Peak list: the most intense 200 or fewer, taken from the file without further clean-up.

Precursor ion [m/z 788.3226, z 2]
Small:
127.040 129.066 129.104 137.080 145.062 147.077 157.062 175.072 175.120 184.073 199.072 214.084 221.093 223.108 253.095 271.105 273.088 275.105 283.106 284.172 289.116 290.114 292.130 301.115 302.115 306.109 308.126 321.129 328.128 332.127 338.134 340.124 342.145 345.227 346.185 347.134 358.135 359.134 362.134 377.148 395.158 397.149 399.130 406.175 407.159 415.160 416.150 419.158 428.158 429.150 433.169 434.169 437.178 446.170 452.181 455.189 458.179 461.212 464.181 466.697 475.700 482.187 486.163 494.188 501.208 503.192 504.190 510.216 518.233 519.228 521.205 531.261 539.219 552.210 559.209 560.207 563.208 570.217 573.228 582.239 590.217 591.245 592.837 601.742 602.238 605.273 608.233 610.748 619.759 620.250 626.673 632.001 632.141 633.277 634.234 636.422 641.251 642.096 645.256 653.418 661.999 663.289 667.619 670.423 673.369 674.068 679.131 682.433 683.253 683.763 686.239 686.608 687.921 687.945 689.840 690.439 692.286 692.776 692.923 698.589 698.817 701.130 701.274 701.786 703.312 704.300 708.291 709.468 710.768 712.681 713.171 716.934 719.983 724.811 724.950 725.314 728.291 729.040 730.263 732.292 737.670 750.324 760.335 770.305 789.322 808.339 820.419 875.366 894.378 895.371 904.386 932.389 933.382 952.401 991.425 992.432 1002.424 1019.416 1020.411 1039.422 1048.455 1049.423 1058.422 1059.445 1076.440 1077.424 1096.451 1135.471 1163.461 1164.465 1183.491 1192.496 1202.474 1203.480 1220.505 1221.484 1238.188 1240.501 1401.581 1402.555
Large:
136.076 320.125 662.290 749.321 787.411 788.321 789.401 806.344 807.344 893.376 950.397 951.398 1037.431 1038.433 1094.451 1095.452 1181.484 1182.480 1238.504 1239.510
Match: SSYGSGSGSGSGSGS[+27.9949]GNR - 0.85
Formula: C58H90N22O30
Monoisotopic mass: 1574.6193 Da
Mass error: +7.2 ppm
Cleavages seen: 15 of 17
Precursor neutral mass: 1574.631 Da
Residues the ladder does not order: G16-N17
Peak assignments: 175.120 y1; 346.185 y3; 461.212 y4; 518.233 y5; 605.273 y6; 662.290 y7; 749.321 y8; 806.344 y9; 893.376 y10; 950.397 y11; 475.700 y11^2; 1037.431 y12; 1094.451 y13; 1181.484 y14; 591.245 y14^2; 1238.504 y15; 619.759 y15^2; 1401.581 y16; 175.072 b2; 338.134 b3; 395.158 b4; 482.187 b5; 770.305 b9; 501.208 y5-NH3; 645.256 y7-NH3; 732.292 y8-NH3; 875.366 y10-H2O; 932.389 y11-H2O; 466.697 y11-H2O^2; 1019.416 y12-H2O; 510.216 y12-H2O^2; 1076.440 y13-H2O; 1077.424 y13-NH3; 582.239 y14-H2O^2; 1220.505 y15-H2O; 1221.484 y15-NH3; 610.748 y15-H2O^2; 692.286 y16-H2O^2; 692.776 y16-NH3^2; 157.062 b2-H2O; 320.125 b3-H2O; 377.148 b4-H2O; 464.181 b5-H2O; 521.205 b6-H2O; 608.233 b7-H2O; 147.077 a2; 788.321 p^2; 145.062 GS internal; 221.093 YG internal; 289.116 GSGS internal; 290.114 SYG-H2O internal; 308.126 SYG internal; 136.076 imm(Y); 137.080 imm(Y) 13C; 321.129 b3-H2O 13C; 663.289 y7 13C; 750.324 y8 13C; 807.344 y9 13C; 894.378 y10 13C; 951.398 y11 13C; 952.401 y11 13C2; 1020.411 y12-H2O 13C; 1038.433 y12 13C; 1095.452 y13 13C; 1096.451 y13 13C2; 1182.480 y14 13C; 1183.491 y14 13C2; 1239.510 y15 13C

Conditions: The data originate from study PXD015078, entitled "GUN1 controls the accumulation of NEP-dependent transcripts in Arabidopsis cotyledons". Derived from Arabidopsis thaliana. Soluble proteins from ground 6 DAS seedlings in HEPES buffer, short SDS-PAGE, in-gel trypsin digestion; nanoLC on a 40 cm C18 column, 60 min gradient, Q Exactive HF DDA (top 30). Sample conditions: strain: Col-0; genotype: wild type; material: seedlings (cotyledons); treatment: lincomycin; time: 6 days after sowing; extract: soluble protein fraction. Protease: trypsin.